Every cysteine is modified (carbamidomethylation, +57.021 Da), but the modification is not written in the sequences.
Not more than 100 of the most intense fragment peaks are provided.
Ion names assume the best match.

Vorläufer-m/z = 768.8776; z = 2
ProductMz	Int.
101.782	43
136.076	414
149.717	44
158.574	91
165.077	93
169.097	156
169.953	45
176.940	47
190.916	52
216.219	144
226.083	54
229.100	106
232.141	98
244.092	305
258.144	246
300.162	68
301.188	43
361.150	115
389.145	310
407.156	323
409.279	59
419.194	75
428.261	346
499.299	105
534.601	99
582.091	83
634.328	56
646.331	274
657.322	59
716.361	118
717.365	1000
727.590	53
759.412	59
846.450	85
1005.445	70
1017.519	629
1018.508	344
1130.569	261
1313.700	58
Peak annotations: 136.08 = imm(Y), 169.10 = internal AP, 226.08 = b2-18, 232.14 = y2, 244.09 = b2, 389.15 = b3-18, 407.16 = b3, 419.19 = internal SLM[Oxidation]A, 428.26 = y4, 499.30 = y5, 646.33 = y6, 759.41 = y7, 846.45 = y8, 1017.52 = y10
What it could be:
1. ENYLGNSLM[Oxidation]APVGR | almost certain
Formula: C65H105N19O22S; Share of listed intensity explained: 49%; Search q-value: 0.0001; Taxon: Homo sapiens; Measured neutral mass: 1535.741 Da; Residues the ladder does not order: E1-N2, G5-N6, P11-V12, G13-R14

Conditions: The sample analysed here came from Homo sapiens. Sample conditions: strain: HCT116; material: cells; treatment: DSP crosslinking; extract: immunoprecipitation, on-bead tryptic digest. The sample was digested using trypsin. Acquisition was done on Q Exactive Plus. These are deconvoluted peaks, so an ion of higher charge, the precursor included, can appear at its 1+ m/z.